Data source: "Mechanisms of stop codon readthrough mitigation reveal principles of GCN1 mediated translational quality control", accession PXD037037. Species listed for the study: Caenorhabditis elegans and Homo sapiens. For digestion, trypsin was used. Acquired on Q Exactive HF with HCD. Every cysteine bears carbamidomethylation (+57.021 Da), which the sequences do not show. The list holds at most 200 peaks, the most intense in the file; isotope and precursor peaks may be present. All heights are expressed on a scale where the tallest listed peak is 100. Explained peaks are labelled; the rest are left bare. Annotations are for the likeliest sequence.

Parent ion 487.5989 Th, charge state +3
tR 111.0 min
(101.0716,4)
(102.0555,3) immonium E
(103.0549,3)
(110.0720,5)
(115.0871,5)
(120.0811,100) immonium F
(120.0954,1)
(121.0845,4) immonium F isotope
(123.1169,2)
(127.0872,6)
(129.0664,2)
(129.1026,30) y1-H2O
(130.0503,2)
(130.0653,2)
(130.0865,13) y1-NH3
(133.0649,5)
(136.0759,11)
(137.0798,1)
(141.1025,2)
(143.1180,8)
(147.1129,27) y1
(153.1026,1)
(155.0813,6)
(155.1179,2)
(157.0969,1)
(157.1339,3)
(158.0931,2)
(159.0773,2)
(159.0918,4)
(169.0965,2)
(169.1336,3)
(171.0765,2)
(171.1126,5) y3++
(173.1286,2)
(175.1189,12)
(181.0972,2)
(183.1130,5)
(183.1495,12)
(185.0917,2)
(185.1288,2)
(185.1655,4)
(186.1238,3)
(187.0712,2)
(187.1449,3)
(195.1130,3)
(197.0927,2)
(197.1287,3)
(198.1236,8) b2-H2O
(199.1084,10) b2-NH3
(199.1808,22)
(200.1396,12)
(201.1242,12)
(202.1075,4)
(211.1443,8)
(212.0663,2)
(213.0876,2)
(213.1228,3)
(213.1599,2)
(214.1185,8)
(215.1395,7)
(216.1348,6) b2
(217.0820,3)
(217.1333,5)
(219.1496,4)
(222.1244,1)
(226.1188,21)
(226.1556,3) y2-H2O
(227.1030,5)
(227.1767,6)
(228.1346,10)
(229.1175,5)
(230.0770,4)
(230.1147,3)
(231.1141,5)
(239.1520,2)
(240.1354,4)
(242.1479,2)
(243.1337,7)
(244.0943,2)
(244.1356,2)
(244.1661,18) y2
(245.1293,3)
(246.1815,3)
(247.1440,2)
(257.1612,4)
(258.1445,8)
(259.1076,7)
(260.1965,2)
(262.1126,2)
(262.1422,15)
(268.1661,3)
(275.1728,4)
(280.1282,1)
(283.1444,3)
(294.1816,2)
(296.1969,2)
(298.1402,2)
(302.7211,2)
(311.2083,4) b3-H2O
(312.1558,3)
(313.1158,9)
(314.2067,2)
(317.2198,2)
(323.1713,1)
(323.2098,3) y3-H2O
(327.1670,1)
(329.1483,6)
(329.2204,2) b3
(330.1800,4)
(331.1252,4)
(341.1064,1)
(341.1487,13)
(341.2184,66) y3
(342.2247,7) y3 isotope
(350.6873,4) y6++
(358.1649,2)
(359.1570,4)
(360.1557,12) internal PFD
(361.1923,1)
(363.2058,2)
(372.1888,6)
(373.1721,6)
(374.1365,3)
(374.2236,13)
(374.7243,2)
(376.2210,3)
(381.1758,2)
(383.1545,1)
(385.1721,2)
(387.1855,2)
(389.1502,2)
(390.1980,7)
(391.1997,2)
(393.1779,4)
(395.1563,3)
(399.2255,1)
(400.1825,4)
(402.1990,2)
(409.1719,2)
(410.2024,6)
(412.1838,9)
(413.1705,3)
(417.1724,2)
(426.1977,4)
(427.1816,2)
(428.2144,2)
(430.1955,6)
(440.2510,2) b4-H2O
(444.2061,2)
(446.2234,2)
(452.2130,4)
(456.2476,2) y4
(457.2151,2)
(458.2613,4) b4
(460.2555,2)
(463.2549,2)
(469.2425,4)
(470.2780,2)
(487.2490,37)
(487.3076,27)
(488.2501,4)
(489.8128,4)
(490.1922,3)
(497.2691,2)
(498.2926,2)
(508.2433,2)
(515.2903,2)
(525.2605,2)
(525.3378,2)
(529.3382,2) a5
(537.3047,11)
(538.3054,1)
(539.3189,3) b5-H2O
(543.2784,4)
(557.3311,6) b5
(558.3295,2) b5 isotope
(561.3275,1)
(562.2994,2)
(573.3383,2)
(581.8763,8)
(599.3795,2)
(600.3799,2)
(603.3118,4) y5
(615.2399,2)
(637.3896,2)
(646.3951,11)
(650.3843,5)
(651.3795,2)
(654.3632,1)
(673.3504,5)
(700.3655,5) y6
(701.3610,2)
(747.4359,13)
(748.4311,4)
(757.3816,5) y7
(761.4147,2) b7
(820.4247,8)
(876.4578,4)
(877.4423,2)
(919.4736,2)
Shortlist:
1. SKIEVFGPFDPPK: 99%
Calculated mass: 1459.7711 Da
Intensity explained: 33%
Bond coverage: 11 of 12
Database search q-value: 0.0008
Protein match: Acyl carrier protein (ndab-2, Q20122)
Location: 46-58
Cleavage: one end was not made by the enzyme
Residues whose order the peaks leave open: S1-K2